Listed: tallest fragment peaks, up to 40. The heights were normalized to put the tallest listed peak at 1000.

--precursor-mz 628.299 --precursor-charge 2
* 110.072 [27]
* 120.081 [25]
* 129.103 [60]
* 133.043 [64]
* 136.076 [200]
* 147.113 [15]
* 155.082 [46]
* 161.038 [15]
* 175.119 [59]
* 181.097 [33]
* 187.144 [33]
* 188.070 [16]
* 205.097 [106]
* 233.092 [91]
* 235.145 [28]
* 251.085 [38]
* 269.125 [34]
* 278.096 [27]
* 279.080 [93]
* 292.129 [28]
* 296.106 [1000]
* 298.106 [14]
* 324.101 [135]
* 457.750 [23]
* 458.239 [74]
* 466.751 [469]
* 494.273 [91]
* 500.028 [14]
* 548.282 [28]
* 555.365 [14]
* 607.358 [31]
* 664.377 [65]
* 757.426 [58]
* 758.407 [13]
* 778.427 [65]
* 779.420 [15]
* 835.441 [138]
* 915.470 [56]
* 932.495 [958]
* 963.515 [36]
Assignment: C(cam)YPGNGLGYVR, very strong
Chemical formula: C55H82N16O16S
Explained intensity: 81%
Organism: Homo sapiens
Neutral mass: 1254.583 Da
Peak assignments: 133.04 (a1) | 136.08 (imm Y) | 155.08 (PG internal) | 175.12 (y1) | 269.13 (PGN internal) | 296.11 (a2) | 324.10 (b2) | 458.24 (y9-NH3^2+) | 466.75 (y9^2+) | 494.27 (y4) | 548.28 (y10^2+) | 607.36 (y5) | 664.38 (y6) | 778.43 (y7) | 835.44 (y8) | 915.47 (y9-NH3) | 932.50 (y9)

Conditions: The specimen is from Homo sapiens. Experimental condition: strain: HEK293T; medium: DMEM with 10% fetal calf serum and 2 mM glutamine; method: Q Exactive, HCD, label-free. Spectra were acquired by HCD fragmentation.